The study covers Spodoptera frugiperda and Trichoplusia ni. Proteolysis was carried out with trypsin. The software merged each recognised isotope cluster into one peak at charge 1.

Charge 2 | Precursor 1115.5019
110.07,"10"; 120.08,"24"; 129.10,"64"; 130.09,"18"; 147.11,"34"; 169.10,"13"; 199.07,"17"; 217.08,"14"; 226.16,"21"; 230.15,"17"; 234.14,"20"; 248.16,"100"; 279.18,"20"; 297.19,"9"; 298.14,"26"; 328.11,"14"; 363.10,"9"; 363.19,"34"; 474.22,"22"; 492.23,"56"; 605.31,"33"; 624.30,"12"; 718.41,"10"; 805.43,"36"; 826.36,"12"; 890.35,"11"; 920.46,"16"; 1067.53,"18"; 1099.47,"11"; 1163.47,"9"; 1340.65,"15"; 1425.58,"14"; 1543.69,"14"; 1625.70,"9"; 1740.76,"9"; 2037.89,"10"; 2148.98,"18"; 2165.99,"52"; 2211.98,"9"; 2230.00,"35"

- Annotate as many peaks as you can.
  y1+ (147.11), y2+ (248.16), y3+ (363.19), y4+ (492.23), y5+ (605.31), y6+ (718.41), y7+ (805.43), y8+ (920.46), y9+ (1067.53), y11+ (1340.65), b2+ (226.16), b3+ (297.19), b8+ (890.35), b10+ (1163.47), b12+ (1425.58), y1-H2O+ (129.10), y1-NH3+ (130.09), y2-H2O+ (230.15), y4-H2O+ (474.22), y15-CH4SO+ (1740.76), y18-CH4SO+ (2037.89), b3-H2O+ (279.18), b6-CH4SO+ (624.30), b8-CH4SO+ (826.36), b10-CH4SO+ (1099.47), precursor+ (2230.00), internal PA (169.10), internal DT-H2O (199.07), internal DT (217.08), internal PAE (298.14), internal SDC(cam) (363.10), imm(F) (120.08)

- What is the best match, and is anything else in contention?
  KPAEM(ox)DSDC(cam)LFDSLIEDTK, 99%